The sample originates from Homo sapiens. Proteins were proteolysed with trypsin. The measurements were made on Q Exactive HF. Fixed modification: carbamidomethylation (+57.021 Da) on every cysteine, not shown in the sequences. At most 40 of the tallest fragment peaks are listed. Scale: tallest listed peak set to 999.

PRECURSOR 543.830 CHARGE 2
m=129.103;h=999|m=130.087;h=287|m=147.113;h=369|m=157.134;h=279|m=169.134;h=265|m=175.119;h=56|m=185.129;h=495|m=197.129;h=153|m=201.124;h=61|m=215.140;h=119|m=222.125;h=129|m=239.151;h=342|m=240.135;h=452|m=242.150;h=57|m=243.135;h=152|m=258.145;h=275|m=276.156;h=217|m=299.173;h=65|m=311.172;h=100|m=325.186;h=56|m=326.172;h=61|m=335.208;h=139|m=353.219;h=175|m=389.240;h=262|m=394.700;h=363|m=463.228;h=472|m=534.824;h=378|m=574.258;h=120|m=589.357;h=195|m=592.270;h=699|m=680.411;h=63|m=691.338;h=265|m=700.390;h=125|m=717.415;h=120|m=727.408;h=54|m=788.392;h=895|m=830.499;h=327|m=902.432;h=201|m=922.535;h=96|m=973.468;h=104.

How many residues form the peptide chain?
The peptide has 9 residues.

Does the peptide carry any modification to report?
No.

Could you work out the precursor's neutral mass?
That works out to 1085.645 Da: (m/z − 1.00728) × 2.

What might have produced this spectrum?
QKLQTVLEK
Estimated confidence: confident, 99%

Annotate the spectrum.
129.103 (y1-H2O), 240.135 (b2-NH3), 534.824 (precursor-H2O++), 147.113 (y1), 239.151 (b2-H2O), 830.499 (y7), 130.087 (y1-NH3), 258.145 (y2-H2O), 389.240 (y3), 276.156 (y2), 589.357 (y5), 353.219 (b3-NH3), 700.390 (y6-NH3), 717.415 (y6), 922.535 (b8-H2O), 680.411 (b6-H2O)

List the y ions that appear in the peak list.
y1, y2, y3, y5, y6 and y7.

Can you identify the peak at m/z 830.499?
Ion y7 is the peak at m/z 830.499: the last 7 residues (LQTVLEK), charge 1+.